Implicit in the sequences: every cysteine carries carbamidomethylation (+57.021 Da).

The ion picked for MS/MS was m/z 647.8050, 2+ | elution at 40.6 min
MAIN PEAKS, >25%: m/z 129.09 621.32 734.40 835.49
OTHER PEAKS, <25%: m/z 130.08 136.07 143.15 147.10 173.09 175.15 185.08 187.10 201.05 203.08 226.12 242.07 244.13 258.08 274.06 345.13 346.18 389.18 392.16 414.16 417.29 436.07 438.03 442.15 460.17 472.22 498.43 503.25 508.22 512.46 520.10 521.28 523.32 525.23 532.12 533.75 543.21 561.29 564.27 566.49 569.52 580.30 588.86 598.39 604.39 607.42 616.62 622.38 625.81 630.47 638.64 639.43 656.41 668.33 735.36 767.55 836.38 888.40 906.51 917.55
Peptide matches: {"DSGEATIGFANGR": 0.99}
PTMs: none
Chemical formula: C53H83N17O21
Share of listed intensity explained: 48%
Bonds covered: 9 of 12
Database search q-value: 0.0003
Protein: Penicillin-binding protein 1A (N4G62_08765, A0ABU5LQV6)
Location: 383-395
Measured neutral mass: 1293.595 Da
What each peak is: 175.15 is y1+, 346.18 is y3+, 417.29 is y4+, 564.27 is y5+, 621.32 is y6+, 734.40 is y7+, 835.49 is y8+, 906.51 is y9+, 203.08 is b2+, 389.18 is b4+, 460.17 is b5+, 561.29 is b6+, 604.39 is y6-NH3+, 888.40 is y9-H2O+, 185.08 is b2-H2O+, 242.07 is b3-H2O+, 442.15 is b5-H2O+, 543.21 is b6-H2O+, 656.41 is b7-H2O+, 622.38 is y6+ isotope, 735.36 is y7+ isotope, 836.38 is y8+ isotope

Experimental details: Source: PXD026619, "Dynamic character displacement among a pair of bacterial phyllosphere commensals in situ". Organisms in this study: Rhizobium sp. Leaf68 and Sphingomonas sp. Leaf257. The digesting enzyme was trypsin. Fragmentation by HCD; spectra measured on Orbitrap Fusion. MS2 resolution: low (0.5 m/z tolerance).